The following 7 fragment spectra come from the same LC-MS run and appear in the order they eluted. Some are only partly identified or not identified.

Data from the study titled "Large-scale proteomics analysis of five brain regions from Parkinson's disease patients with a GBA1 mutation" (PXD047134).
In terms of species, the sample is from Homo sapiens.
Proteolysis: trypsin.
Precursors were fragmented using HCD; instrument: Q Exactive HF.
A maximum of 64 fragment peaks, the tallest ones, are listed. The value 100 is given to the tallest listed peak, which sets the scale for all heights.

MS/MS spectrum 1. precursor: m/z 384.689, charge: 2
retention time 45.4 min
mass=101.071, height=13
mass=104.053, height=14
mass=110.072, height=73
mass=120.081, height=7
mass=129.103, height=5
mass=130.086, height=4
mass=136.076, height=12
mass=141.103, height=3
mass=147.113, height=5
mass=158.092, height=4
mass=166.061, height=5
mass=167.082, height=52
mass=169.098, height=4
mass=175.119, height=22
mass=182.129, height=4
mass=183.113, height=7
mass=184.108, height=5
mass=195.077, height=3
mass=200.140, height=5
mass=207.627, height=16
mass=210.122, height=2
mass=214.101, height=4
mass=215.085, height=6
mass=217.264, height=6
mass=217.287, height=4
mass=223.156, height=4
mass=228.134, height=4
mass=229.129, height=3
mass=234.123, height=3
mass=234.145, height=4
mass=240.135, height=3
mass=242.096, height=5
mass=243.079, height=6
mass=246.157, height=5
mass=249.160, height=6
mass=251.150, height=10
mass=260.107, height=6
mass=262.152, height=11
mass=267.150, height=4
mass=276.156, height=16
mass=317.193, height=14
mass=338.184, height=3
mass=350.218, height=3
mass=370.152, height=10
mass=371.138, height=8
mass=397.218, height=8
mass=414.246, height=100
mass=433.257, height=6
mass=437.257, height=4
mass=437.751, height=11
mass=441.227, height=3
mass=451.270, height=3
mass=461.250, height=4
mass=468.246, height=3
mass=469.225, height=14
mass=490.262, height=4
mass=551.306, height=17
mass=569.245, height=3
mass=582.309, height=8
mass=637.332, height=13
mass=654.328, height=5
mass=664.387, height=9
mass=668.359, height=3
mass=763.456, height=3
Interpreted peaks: 101.07 (immonium Q); 104.05 (immonium M); 120.08 (immonium F); 129.10 (y1-H2O); 130.09 (y1-NH3); 147.11 (y1); 234.15 (y2); 242.10 (b3-H2O); 260.11 (b3); 370.15 (b4-H2O); 371.14 (b4-NH3); 637.33 (y6)
Peptide: MGAQFSK [90%]
Probable co-eluting peptide: QMQVLHPAAR (3+, m/z 384.21): 175.12 (y1); 246.16 (y2); 317.19 (y3); 414.25 (y4); 551.31 (y5); 664.39 (y6); 763.46 (y7)

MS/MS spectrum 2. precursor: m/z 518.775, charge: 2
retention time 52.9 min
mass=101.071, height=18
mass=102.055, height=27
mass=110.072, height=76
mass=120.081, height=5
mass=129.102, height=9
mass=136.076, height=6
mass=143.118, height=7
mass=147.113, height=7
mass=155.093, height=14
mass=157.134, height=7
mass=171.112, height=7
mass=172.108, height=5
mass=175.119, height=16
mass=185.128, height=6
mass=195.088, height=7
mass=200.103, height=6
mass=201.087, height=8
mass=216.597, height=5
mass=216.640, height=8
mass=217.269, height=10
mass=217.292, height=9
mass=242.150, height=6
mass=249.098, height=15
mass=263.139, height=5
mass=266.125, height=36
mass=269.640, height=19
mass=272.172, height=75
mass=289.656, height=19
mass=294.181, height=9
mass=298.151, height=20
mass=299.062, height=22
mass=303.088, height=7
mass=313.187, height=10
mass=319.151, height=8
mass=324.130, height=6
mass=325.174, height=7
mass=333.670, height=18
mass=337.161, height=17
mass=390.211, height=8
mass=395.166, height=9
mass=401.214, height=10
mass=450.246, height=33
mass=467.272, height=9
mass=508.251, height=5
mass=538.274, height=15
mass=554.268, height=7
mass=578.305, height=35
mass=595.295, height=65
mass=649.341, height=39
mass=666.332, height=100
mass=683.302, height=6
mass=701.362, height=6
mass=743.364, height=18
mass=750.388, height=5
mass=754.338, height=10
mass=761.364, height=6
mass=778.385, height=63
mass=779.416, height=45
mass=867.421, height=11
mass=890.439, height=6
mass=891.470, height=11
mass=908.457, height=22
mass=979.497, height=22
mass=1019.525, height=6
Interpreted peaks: 102.06 (immonium E); 120.08 (immonium F); 129.10 (y1-H2O); 147.11 (y1); 294.18 (y2); 390.21 (y7++); 743.36 (b7); 779.42 (y7); 890.44 (b8); 908.46 (y8)
Peptide: KEDGNKAFK [90%]
Probable co-eluting peptide: HQALQAEIAGHEPR (3+, m/z 519.60): 175.12 (y1); 266.13 (b2); 272.17 (y2); 337.16 (b3); 401.21 (y3); 450.25 (b4); 538.27 (y4); 578.31 (b5); 595.30 (y5); 649.34 (b6); 666.33 (y6); 778.39 (b7); 891.47 (b8); 979.50 (y9); 1019.53 (b10)

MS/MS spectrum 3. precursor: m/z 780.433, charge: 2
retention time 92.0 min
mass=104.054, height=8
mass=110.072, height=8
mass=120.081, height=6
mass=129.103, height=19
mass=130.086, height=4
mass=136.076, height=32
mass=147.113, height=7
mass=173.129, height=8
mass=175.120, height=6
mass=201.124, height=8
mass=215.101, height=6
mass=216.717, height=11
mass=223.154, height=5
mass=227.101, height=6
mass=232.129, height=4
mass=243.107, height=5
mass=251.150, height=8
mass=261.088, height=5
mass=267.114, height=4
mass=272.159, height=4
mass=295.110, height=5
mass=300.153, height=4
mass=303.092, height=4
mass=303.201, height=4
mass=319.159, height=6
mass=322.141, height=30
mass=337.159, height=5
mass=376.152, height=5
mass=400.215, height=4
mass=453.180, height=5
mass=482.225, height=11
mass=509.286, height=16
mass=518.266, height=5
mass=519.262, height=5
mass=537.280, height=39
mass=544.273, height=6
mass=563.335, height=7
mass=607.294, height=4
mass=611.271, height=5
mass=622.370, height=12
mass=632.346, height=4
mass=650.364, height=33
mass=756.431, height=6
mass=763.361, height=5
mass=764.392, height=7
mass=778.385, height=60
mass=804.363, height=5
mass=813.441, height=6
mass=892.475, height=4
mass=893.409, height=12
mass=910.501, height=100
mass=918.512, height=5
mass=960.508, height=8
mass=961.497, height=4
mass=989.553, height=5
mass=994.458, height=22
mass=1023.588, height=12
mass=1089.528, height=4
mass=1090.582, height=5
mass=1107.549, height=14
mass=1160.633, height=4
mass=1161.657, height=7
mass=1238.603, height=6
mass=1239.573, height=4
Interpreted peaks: 110.07 (immonium H); 129.10 (y1-H2O); 130.09 (y1-NH3); 147.11 (y1); 173.13 (a2); 201.12 (b2); 272.16 (b3); 303.20 (y3); 400.22 (b4); 509.29 (a5); 519.26 (b5-H2O); 537.28 (b5); 622.37 (a6); 632.35 (b6-H2O); 650.36 (b6); 756.43 (y8); 813.44 (y9); 892.48 (y10-H2O); 910.50 (y10); 1023.59 (y11); 1160.63 (y12)
Peptide: SLAQHIPGPGGIEGVK [99%]
Probable co-eluting peptide: SAYMLTDPYGSQAR (2+, m/z 780.36): 175.12 (y1); 322.14 (b3); 453.18 (b4); 518.27 (y5); 778.39 (y7); 893.41 (y8); 994.46 (y9); 1107.55 (y10)

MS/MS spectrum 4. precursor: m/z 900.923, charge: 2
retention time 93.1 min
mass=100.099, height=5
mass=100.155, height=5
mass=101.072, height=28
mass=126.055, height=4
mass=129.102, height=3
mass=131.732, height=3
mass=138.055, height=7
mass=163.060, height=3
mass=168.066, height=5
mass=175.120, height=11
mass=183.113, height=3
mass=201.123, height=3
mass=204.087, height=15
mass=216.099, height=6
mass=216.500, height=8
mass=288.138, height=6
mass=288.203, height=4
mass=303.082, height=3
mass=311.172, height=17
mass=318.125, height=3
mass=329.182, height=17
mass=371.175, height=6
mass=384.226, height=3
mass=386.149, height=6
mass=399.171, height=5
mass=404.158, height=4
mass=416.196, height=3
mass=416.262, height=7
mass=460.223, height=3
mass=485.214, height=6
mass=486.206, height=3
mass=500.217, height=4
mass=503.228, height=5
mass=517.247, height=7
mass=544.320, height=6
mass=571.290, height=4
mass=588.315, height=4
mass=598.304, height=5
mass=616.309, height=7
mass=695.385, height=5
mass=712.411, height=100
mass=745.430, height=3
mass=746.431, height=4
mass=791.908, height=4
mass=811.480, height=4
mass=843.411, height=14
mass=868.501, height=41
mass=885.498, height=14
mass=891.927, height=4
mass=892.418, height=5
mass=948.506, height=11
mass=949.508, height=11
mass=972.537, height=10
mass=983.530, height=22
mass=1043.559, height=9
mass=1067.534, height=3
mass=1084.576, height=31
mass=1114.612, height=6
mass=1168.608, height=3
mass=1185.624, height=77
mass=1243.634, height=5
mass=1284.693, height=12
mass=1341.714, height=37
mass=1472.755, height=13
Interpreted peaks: 101.07 (immonium Q); 175.12 (y1); 318.13 (y2-NH3); 843.41 (y14++); 891.93 (parent-H2O++); 892.42 (parent-NH3++); 1067.53 (b9)
Peptide: DRYALTFAEAQEAC(cam)R [60%]
Probable co-eluting peptide: LSQMGVTTDGVPAQQLR (2+, m/z 900.97): 201.12 (b2); 288.20 (y2); 329.18 (b3); 416.26 (y3); 460.22 (b4); 517.25 (b5); 544.32 (y4); 616.31 (b6); 712.41 (y6); 811.48 (y7); 868.50 (y8); 983.53 (y9); 1084.58 (y10); 1185.62 (y11); 1284.69 (y12); 1341.71 (y13); 1472.76 (y14)

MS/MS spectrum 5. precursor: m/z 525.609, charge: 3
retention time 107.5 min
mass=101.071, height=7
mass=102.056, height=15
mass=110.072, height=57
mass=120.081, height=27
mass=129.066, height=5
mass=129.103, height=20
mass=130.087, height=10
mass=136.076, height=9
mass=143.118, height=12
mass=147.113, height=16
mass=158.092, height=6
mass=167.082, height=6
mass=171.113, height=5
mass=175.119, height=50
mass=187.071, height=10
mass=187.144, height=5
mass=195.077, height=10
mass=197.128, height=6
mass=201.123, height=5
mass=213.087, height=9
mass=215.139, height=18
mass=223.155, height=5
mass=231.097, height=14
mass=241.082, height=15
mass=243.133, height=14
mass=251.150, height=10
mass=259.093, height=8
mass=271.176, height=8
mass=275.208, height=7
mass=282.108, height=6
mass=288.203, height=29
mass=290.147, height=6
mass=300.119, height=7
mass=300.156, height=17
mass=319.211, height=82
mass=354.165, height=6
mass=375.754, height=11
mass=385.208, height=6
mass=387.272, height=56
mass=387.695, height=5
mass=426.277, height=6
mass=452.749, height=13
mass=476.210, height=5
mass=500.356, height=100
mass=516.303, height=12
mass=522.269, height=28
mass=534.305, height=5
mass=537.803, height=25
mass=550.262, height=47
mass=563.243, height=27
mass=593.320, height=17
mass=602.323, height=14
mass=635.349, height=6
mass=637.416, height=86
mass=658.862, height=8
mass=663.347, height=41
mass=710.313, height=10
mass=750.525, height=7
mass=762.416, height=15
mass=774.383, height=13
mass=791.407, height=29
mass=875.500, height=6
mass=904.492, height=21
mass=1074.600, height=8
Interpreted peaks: 101.07 (immonium Q); 102.06 (a1); 129.10 (y1-H2O); 130.09 (y1-NH3); 147.11 (y1); 231.10 (a2); 241.08 (b2-H2O); 259.09 (b2); 275.21 (y2); 300.16 (int. LEG); 354.17 (b3-H2O); 387.70 (y6-NH3++); 452.75 (y7++); 534.31 (y4); 537.80 (y9++); 593.32 (y10-H2O++); 602.32 (y10++); 658.86 (y11++); 663.35 (y5); 774.38 (y6-NH3); 791.41 (y6); 904.49 (y7); 1074.60 (y9)
Peptide: EELEGLIQEQMKK [99%]

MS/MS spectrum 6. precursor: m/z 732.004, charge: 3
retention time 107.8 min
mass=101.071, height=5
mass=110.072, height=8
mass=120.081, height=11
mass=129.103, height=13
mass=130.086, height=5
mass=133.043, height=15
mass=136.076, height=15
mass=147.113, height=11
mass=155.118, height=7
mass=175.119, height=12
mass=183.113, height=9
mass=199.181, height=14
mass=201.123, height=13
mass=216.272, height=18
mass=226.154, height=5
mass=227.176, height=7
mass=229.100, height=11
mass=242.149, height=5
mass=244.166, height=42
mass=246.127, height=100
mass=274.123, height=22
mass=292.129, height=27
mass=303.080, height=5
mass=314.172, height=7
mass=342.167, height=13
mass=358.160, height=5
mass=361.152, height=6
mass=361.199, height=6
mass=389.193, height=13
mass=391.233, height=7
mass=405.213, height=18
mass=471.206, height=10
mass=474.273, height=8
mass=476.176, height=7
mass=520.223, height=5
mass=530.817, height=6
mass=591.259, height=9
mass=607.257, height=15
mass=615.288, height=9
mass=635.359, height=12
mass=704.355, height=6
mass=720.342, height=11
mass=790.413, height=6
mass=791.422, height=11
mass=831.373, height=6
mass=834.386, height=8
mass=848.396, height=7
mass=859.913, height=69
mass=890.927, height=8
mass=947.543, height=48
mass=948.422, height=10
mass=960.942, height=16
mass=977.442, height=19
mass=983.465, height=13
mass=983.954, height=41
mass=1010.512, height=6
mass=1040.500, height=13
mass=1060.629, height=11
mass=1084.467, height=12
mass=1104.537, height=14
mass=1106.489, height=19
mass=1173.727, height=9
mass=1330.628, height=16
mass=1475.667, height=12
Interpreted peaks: 110.07 (immonium H); 120.08 (immonium F); 129.10 (y1-H2O); 130.09 (y1-NH3); 133.04 (a1); 147.11 (y1); 226.15 (y2-H2O); 244.17 (y2); 246.13 (a2); 274.12 (b2); 361.15 (b3); 389.19 (int. PGPH); 391.23 (y3); 476.18 (b4); 615.29 (int. PGPHPE); 635.36 (y5); 859.91 (y16++); 960.94 (y18++); 1104.54 (y10); 1330.63 (y12)
Peptide: C(cam)LSDPGPHPEPGEGEPFFPK [90%]

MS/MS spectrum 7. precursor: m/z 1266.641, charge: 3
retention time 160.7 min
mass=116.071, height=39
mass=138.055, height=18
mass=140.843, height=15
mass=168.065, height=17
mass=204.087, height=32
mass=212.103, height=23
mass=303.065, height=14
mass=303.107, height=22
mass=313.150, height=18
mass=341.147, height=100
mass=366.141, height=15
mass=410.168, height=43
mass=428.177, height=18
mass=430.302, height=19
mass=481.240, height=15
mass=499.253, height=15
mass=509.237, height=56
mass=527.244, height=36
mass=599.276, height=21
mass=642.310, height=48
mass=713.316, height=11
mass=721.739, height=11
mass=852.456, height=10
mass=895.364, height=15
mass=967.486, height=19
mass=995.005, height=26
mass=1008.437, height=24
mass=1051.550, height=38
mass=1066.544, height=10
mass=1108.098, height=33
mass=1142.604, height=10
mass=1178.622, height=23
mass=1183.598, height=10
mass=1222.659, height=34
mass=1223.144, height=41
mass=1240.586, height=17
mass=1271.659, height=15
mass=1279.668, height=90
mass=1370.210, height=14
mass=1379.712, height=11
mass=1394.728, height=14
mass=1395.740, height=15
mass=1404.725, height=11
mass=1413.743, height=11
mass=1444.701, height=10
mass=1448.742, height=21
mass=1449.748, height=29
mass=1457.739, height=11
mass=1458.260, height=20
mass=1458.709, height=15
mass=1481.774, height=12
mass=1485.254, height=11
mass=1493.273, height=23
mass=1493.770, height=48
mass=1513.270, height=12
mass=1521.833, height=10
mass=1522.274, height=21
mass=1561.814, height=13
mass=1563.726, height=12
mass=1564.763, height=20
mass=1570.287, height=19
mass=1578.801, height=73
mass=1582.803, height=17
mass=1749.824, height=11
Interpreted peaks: 116.07 (y1); 212.10 (int. NP); 313.15 (int. NPT); 341.15 (int. PGGE); 428.18 (int. PGGES); 527.24 (y6-H2O); 642.31 (y7); 852.46 (b8); 967.49 (b9); 995.01 (b19++); 1051.55 (b20++); 1066.54 (b10); 1108.10 (b21++); 1142.60 (b22-H2O++); 1178.62 (b23-NH3++); 1222.66 (b24++); 1240.59 (y14); 1279.67 (b25++); 1370.21 (b27-NH3++); 1394.73 (b13); 1395.74 (b13 iso1); 1448.74 (b29-H2O++); 1457.74 (b29++); 1481.77 (b14); 1493.27 (b30++); 1493.77 (b30++ iso1); 1513.27 (b31-NH3++); 1570.29 (b32-NH3++); 1578.80 (b32++); 1582.80 (b15)
Peptide: SSVLSQLHDVTNLSTPTHAILSAANPTSAAGNPGGESVP [90%]